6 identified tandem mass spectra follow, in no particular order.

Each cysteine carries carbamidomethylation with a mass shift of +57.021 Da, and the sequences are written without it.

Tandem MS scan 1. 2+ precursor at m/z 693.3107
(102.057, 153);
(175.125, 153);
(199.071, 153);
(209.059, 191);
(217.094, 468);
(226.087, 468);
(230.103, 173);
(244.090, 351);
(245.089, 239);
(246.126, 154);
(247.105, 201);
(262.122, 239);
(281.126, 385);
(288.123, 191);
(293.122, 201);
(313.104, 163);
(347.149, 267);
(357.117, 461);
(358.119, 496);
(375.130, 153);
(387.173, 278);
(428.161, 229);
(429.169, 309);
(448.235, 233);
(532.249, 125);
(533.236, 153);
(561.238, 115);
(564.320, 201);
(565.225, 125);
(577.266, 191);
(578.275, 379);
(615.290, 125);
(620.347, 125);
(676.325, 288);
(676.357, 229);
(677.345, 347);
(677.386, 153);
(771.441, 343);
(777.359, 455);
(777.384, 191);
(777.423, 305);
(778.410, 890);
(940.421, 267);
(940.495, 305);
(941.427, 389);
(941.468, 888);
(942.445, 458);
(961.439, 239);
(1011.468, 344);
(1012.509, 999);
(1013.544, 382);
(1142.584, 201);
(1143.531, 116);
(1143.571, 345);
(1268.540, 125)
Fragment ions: 102.057 = a1, 244.090 = b2, 357.117 = b3-H2O, 375.130 = b3, 428.161 = b4-H2O, 448.235 = y3, 577.266 = y4, 676.325 = y5, 777.384 = y6, 1011.468 = y8
Likeliest peptide: ENMAYTVECLR
ID confidence: 90%

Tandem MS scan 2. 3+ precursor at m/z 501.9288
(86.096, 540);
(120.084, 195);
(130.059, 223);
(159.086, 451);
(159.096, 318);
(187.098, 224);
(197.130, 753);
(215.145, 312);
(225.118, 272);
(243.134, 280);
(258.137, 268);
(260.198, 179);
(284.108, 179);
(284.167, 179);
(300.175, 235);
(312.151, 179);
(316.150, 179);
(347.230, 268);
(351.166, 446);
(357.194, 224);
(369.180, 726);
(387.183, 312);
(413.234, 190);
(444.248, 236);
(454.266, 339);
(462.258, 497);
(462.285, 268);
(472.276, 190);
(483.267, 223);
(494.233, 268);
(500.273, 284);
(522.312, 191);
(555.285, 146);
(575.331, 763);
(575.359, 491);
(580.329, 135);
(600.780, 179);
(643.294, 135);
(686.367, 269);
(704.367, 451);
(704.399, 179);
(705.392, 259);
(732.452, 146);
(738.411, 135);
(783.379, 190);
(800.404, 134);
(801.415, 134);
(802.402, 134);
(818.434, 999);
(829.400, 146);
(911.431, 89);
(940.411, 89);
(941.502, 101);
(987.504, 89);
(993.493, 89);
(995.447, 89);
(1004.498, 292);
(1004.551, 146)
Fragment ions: 86.096 = imm L/I, 243.134 = b2, 260.198 = y2, 312.151 = b3-H2O, 316.150 = internal-LDS, 347.230 = y3, 357.194 = internal-GLW, 369.180 = b4-H2O, 387.183 = b4, 444.248 = y4-H2O, 462.258 = y4, 472.276 = a5, 494.233 = y8-NH3²⁺, 500.273 = b5, 575.331 = y5, 686.367 = y6-H2O, 783.379 = b7-NH3, 800.404 = b7, 801.415 = y7-NH3, 818.434 = y7, 911.431 = b8-H2O, 1004.498 = y8
Likeliest peptide: EISGLWNELDSLK
ID confidence: 99%

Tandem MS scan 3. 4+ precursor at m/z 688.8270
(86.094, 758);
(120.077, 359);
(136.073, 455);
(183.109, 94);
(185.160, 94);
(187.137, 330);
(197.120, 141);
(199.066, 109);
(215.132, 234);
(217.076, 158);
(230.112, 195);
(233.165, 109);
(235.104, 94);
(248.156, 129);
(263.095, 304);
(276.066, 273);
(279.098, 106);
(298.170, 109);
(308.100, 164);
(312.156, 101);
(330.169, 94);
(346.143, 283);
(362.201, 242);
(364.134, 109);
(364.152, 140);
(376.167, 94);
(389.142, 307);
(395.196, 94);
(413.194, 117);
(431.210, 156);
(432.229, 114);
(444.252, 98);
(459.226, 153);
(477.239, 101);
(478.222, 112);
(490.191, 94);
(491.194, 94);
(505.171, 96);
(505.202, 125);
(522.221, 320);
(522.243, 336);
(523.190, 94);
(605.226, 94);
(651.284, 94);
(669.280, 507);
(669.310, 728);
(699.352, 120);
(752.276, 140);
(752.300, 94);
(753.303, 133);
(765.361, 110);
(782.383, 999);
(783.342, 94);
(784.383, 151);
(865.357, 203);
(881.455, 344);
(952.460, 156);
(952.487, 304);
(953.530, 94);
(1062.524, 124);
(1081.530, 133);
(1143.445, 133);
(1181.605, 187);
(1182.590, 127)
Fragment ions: 86.094 = imm L/I, 136.073 = imm Y, 230.112 = internal-TQ, 235.104 = a2, 248.156 = y2, 276.066 = internal-CD, 279.098 = internal-YD, 312.156 = internal-DTL-H2O, 330.169 = internal-DTL, 346.143 = b3-H2O, 362.201 = y3, 364.152 = b3, 432.229 = y7-H2O²⁺, 459.226 = b4-H2O, 477.239 = b4, 505.202 = y4-NH3, 522.243 = y4, 651.284 = y5-H2O, 669.310 = y5, 752.300 = b6, 765.361 = y6-NH3, 782.383 = y6, 881.455 = y7, 952.487 = y8, 1062.524 = y9-H2O, 1143.445 = b9, 1181.605 = y10
Likeliest peptide: FDTLCDLYDTLTITQAVIFCNTK
ID confidence: 99%

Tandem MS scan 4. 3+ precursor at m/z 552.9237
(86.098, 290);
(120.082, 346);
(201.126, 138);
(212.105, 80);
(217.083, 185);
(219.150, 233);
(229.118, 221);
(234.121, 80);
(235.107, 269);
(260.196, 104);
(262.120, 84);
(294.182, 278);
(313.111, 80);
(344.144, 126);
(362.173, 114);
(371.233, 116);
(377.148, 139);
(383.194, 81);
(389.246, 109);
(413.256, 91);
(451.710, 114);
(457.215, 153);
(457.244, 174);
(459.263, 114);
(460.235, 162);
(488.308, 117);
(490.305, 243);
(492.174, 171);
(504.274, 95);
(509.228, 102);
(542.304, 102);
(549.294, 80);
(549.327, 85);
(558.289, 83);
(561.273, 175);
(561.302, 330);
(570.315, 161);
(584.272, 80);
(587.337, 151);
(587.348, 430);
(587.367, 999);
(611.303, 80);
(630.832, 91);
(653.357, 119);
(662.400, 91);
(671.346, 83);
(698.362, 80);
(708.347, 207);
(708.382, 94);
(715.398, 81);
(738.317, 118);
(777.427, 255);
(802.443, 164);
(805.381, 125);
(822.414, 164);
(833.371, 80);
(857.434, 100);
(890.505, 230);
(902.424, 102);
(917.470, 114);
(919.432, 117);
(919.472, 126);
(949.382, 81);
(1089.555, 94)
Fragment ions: 86.098 = imm L/I, 120.082 = imm F, 219.150 = a2, 260.196 = y2, 362.173 = b3, 371.233 = y3-H2O, 377.148 = internal-DFN, 389.246 = y3, 451.710 = y8-NH3²⁺, 460.235 = y8²⁺, 492.174 = internal-DFND, 504.274 = y4, 509.228 = y9-NH3²⁺, 561.302 = y5, 708.347 = y6, 738.317 = b6, 805.381 = y7-NH3, 822.414 = y7, 902.424 = y8-NH3, 919.472 = y8
Likeliest peptide: FVDFNDPNFGDELK
ID confidence: 99%

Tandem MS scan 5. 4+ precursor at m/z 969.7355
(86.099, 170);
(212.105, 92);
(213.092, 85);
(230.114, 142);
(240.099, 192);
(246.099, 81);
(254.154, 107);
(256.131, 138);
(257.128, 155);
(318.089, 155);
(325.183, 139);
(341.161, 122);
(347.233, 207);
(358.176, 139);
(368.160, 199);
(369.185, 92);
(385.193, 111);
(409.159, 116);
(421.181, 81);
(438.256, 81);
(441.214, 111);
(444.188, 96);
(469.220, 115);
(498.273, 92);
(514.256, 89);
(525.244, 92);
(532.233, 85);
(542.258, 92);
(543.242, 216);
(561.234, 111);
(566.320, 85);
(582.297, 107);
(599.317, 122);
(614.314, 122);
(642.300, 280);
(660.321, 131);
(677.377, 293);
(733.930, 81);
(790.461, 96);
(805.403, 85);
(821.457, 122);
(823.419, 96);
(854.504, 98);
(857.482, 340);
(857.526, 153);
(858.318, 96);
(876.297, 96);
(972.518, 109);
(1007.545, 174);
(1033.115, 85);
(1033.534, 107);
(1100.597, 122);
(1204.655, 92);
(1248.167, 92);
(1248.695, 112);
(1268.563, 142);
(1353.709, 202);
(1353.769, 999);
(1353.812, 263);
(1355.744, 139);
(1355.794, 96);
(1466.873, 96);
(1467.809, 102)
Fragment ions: 86.099 = imm L/I, 256.131 = b3-H2O, 347.233 = y3, 358.176 = internal-TQQ, 498.273 = internal-QQQL, 543.242 = b6-H2O, 642.300 = b7-H2O, 660.321 = b7, 677.377 = y12²⁺, 733.930 = y13²⁺, 790.461 = y14²⁺, 854.504 = y15²⁺, 857.482 = y7, 972.518 = y8, 1100.597 = y9, 1204.655 = y21²⁺, 1248.167 = y22²⁺, 1353.769 = y12
Likeliest peptide: SSVGETVYGGSDELSDDITQQQLLPGVKDPNLWTVK
ID confidence: 90%

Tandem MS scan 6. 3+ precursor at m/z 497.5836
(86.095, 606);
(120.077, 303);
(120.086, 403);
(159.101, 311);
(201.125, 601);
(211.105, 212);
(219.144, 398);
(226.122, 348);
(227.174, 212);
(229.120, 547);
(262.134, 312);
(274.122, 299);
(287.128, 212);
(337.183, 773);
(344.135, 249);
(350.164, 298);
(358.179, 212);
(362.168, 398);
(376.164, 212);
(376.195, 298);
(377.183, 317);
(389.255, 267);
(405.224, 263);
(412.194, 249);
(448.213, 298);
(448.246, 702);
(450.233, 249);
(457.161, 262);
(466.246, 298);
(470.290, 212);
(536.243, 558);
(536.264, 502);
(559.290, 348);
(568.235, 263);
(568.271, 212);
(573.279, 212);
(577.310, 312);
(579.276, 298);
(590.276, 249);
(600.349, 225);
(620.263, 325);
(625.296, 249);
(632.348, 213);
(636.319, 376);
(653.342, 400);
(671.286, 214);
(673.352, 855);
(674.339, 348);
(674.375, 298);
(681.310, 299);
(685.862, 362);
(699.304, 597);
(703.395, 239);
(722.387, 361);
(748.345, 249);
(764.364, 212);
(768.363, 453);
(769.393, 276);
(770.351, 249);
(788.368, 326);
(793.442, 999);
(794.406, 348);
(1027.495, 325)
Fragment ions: 86.095 = imm L/I, 201.125 = a2, 211.105 = b2-H2O, 229.120 = b2, 337.183 = y6²⁺, 358.179 = b3-H2O, 376.195 = b3, 448.246 = y4, 590.276 = b5, 673.352 = y6, 788.368 = y7
Likeliest peptide: EVFVDIDPQVSDK
ID confidence: 90%

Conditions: Source species: Homo sapiens. Proteolytic enzyme: trypsin. MS used: TripleTOF 5600.